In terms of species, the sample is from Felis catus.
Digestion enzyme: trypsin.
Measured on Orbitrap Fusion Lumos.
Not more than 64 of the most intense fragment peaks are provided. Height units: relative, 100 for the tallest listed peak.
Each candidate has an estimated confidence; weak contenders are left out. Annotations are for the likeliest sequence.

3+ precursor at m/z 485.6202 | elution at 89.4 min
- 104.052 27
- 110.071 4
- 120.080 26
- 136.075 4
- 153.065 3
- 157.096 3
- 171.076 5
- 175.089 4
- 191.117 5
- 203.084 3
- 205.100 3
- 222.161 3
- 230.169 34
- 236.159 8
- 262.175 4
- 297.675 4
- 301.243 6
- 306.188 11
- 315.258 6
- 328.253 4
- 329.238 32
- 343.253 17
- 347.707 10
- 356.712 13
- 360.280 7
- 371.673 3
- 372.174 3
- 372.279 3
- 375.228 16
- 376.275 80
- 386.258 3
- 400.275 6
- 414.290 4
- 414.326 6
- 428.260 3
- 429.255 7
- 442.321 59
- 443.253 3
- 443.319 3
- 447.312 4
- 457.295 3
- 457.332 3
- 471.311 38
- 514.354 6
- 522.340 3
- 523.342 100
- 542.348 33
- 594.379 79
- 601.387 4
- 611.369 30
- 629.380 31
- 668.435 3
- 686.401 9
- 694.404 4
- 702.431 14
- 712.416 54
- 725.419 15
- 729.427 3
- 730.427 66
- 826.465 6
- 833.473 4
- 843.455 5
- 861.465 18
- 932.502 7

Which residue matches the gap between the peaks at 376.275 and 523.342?
Observed difference: 147.067. Matching residue: phenylalanine (F). Residue mass: 147.068.

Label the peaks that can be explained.
y1 at 376.275 | y2 at 523.342 | y2 2+ at 262.175 | y3 at 594.379 | y4 at 725.419 | y5 at 826.465 | b1 at 343.253 | b2 at 471.311 | b3 at 542.348 | b4 at 629.380 | b5 at 730.427 | b6 at 861.465 | b7 at 932.502 | b4-H2O at 611.369 | b5-H2O at 712.416 | b6-H2O at 843.455 | a1 at 315.258 | a2 at 443.319 | a3 at 514.354 | a4 at 601.387 | a5 at 702.431 | a6 at 833.473 | internal MA-CO at 175.089 | internal MA at 203.084 | M immonium at 104.052 | F immonium at 120.080 | tag ion at 230.169

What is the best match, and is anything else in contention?
[TMT6plex]-IQASTMAFK[TMT6plex] (prob. 99%)

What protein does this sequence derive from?
Transgelin (TAGLN2, A0ABI7XMM5), residues 148 to 156.

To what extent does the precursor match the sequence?
Calculation gives m/z 485.6196, hence an error of +1.3 ppm.

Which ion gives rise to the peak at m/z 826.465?
Ion: y5. m/z: 826.465. Corresponds to the last 5 residues (TMAFK), charge 1+.